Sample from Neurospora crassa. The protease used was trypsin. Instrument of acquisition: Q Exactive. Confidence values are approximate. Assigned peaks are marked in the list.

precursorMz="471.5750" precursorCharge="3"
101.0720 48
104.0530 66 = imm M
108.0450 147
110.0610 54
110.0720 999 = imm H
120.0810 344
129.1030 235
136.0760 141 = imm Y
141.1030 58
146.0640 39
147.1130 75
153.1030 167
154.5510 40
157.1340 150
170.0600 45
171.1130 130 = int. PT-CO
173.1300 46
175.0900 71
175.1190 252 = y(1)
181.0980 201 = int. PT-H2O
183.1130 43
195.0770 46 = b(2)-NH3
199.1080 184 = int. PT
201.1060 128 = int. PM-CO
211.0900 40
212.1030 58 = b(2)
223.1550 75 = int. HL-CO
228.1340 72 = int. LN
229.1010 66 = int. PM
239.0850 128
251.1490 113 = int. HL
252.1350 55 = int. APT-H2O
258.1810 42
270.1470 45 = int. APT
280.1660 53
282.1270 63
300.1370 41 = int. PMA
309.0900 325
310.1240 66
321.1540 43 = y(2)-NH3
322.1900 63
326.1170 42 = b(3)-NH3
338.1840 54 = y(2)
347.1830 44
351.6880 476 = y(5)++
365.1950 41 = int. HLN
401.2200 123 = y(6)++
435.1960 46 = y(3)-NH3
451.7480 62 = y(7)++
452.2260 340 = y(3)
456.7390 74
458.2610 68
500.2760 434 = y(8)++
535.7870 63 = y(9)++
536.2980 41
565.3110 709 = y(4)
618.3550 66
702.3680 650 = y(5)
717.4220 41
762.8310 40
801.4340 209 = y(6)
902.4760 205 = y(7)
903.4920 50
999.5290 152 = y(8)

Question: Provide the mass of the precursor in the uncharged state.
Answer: Neutral mass = 3 × (m/z − 1.00728) = 1411.703 Da.

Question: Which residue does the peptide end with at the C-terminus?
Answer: It is arginine (R).

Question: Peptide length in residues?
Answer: It has 12 residues.

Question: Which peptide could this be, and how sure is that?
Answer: NPMAPTVHLNYR 99%